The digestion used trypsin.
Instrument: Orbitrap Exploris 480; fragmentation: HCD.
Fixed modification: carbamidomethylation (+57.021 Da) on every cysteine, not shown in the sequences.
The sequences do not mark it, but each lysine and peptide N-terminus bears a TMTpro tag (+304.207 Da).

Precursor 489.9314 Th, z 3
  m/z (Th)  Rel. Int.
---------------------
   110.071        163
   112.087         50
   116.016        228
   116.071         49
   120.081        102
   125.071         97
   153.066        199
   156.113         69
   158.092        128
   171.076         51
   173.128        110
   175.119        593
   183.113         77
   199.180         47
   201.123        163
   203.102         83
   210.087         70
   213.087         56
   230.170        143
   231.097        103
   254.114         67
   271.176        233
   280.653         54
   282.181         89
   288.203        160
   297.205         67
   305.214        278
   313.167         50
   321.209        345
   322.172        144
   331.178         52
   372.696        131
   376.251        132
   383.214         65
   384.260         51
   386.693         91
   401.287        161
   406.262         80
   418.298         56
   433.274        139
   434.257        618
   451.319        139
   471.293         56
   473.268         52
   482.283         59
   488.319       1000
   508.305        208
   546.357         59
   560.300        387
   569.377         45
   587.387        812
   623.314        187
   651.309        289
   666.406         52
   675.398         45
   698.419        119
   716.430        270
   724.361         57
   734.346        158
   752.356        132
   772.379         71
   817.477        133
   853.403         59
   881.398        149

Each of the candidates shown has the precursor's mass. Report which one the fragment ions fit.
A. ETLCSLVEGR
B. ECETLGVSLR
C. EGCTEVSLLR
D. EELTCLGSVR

C: EGCTEVSLLR. Count the b and y ions that match: 2 for A, 3 for B, 11 for C and 2 for D.

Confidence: 0.99
Annotated peaks:
- 112.087: Imm-R-NH3
- 158.092: y_1-NH3
- 173.128: internal-SL-CO
- 175.119: y_1
- 183.113: internal-SL-H2O
- 201.123: internal-SL
- 203.102: internal-TE-CO
- 213.087: internal-TE-H2O
- 231.097: internal-TE
- 271.176: y_2-NH3
- 288.203: y_2
- 305.214: cleaved tag
- 384.260: y_3-NH3
- 401.287: y_3
- 406.262: a_1
- 434.257: b_1
- 471.293: y_4-NH3
- 473.268: b_2-H2O
- 488.319: y_4
- 569.377: y_5-H2O
- 587.387: y_5
- 623.314: a_3
- 651.309: b_3
- 698.419: y_6-H2O
- 716.430: y_6
- 724.361: a_4
- 734.346: b_4-H2O
- 752.356: b_4
- 817.477: y_7
- 853.403: a_5
- 881.398: b_5